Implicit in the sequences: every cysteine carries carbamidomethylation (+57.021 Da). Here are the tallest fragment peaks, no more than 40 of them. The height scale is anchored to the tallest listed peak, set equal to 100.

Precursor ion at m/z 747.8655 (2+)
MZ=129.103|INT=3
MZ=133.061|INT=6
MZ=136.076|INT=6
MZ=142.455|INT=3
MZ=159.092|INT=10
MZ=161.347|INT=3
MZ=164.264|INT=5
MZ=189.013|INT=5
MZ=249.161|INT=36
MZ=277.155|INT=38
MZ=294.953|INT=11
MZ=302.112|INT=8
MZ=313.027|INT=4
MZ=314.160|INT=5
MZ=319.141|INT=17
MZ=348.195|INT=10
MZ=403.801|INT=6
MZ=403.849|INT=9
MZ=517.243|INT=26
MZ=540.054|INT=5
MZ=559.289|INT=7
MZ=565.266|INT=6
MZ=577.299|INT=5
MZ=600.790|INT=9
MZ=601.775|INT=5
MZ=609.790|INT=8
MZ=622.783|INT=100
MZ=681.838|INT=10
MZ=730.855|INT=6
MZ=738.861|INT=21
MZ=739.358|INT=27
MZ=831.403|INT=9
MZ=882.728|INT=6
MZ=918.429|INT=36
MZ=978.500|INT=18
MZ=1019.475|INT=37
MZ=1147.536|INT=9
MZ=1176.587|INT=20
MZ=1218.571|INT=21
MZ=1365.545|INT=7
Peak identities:
mz,ion
133.061,y1 +N
319.141,y2 +W
517.243,y4 +PT
831.403,y7 +GKE
918.429,y8 +S
1019.475,y9 +T
1147.536,y10 +Q
1218.571,y11 +A
609.790,y11^2
277.155,b2 +YL
348.195,b3 +A
577.299,b5 +QT
978.500,b9
1176.587,b11 +PT
681.838,b12^2 +W
302.112,y2-NH3
565.266,y10-H2O^2
600.790,y11-H2O^2
559.289,b5-H2O
249.161,a2
738.861,parent-H2O^2
739.358,parent-NH3^2
136.076,Imm-Y
159.092,Imm-W
Possible sequences:
1) YLAQTSGKEPTWN (confidence 0.99)
Mods: none | Intensity explained: 69% | Organism: Homo sapiens | Stretches of unproven order: Y1-L2, G7-E9, P10-T11

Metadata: The sample was taken from Homo sapiens. The data were collected using HCD fragmentation.